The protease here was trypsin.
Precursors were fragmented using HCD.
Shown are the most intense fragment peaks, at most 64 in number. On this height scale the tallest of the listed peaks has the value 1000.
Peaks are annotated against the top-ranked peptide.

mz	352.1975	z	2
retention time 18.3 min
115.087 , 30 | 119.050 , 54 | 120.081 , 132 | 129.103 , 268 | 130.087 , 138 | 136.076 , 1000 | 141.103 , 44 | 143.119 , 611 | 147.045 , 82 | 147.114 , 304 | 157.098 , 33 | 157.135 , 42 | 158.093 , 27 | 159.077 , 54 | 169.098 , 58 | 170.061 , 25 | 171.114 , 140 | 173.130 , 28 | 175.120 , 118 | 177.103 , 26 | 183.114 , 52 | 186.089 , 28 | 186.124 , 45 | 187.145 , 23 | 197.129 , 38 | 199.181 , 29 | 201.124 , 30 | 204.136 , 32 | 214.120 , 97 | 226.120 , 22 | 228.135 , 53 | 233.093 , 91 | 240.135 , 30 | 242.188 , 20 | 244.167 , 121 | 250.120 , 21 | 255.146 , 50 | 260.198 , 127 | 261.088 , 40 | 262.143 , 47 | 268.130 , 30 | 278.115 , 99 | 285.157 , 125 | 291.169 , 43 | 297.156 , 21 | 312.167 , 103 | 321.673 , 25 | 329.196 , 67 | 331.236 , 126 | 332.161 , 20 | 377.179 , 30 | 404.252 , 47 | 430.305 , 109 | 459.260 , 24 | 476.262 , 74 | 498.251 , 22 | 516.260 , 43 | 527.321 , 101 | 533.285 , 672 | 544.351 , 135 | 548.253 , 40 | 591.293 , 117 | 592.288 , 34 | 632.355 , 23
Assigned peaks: y1+ 175.120 | y3+ 329.196 | y4+ 476.262 | y5+ 533.285 | y6+ 632.355 | b2+ 171.114 | b3+ 228.135 | y1-NH3+ 158.093 | y2-NH3+ 255.146 | y3-NH3+ 312.167 | y5-NH3+ 516.260 | a2+ 143.119 | immonium F 120.081
Possible peptides:
* AVGFGPR [fairly confident]
Molecular formula: C32H50N10O8
Mass error: -1.2 ppm
Intensity explained: 33%
Bond coverage: 5 of 6
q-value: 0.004
Neutral mass: 702.380 Da
Stretches of unproven order: G5-P6